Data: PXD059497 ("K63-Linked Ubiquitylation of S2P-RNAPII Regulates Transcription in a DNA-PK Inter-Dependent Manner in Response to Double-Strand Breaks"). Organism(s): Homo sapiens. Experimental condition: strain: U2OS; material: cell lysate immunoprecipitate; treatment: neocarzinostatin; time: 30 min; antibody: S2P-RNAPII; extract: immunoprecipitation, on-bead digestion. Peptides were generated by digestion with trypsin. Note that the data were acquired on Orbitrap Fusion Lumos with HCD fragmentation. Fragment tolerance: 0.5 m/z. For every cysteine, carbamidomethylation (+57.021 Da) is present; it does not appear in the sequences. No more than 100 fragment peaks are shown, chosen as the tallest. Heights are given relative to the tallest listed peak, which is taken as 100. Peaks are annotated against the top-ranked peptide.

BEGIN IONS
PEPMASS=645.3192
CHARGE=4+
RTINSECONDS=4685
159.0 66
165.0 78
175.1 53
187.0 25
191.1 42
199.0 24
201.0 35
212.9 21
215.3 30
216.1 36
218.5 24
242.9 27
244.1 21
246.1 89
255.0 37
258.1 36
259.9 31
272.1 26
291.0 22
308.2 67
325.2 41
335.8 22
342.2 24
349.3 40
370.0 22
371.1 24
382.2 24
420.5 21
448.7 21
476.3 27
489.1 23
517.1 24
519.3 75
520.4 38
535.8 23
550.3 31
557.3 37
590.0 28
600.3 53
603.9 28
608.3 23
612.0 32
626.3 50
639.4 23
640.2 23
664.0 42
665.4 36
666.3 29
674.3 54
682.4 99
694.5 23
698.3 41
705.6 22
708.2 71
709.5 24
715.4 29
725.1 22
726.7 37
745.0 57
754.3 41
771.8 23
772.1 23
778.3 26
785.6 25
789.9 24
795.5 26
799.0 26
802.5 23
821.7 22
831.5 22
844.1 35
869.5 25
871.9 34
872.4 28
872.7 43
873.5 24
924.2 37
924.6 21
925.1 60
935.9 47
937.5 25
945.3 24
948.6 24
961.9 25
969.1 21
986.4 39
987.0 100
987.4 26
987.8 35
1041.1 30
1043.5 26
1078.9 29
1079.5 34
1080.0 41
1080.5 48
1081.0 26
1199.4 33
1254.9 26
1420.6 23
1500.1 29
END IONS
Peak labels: {"159.0": "imm W", "175.1": "y1", "308.2": "b2", "519.3": "y4", "682.4": "y5", "708.2": "b5", "795.5": "y6", "871.9": "y14^2", "935.9": "y15^2", "987.0": "y16^2", "1080.0": "y17^2"}
Best match: FCIWTESAFRKLDELYGTWR - very high
Chemical formula: C120H172N30O32S; Share of listed intensity explained: 20%; Backbone bonds with an ion: 9 of 19; Protein's organism: Homo sapiens; Order taken from the database: F1-C2, S7-E14, G17-W19